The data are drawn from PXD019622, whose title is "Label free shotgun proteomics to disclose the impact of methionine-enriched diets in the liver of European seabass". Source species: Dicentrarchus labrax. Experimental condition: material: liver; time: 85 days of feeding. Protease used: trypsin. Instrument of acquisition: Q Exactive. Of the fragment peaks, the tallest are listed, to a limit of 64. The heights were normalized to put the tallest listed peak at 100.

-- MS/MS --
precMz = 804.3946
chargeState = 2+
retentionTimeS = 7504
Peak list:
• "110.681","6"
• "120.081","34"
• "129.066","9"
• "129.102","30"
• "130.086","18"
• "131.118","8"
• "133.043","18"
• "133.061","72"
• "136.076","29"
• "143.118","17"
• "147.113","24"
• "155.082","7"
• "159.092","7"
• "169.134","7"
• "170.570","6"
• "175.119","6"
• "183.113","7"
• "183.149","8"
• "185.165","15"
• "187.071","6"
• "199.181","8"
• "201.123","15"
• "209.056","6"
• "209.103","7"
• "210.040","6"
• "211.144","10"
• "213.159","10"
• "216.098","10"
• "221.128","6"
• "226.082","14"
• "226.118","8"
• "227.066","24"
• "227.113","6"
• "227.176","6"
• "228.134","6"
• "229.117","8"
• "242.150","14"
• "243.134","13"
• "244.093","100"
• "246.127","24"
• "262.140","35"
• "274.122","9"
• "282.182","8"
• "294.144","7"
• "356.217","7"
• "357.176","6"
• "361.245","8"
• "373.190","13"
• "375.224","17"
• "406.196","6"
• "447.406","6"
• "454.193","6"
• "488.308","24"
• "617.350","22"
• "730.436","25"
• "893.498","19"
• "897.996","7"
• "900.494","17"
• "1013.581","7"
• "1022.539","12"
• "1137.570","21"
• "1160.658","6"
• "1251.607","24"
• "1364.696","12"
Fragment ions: 147.113 -> y1, 262.140 -> y2, 375.224 -> y3, 488.308 -> y4, 617.350 -> y5, 730.436 -> y6, 893.498 -> y7, 1022.539 -> y8, 1137.570 -> y9, 1251.607 -> y10, 1364.696 -> y11, 244.093 -> b2, 357.176 -> b3, 129.102 -> y1-H2O, 130.086 -> y1-NH3, 226.082 -> b2-H2O, 227.066 -> b2-NH3, 454.193 -> b4-NH3, 216.098 -> a2, 199.181 -> int. LL-CO, 201.123 -> int. LD-CO, 227.176 -> int. LL, 228.134 -> int. LN, 229.117 -> int. LD, 242.150 -> int. QL, 243.134 -> int. LE, 356.217 -> int. LEL, 406.196 -> int. EYL, 136.076 -> Y immonium
Peptide call: DQLNDEYLELLDK
Est. probability: 0.99
Next best: nothing close
PTMs: none | Monoisotopic mass: 1606.7726 Da | Intensity explained: 58% | Measured neutral mass: 1606.775 Da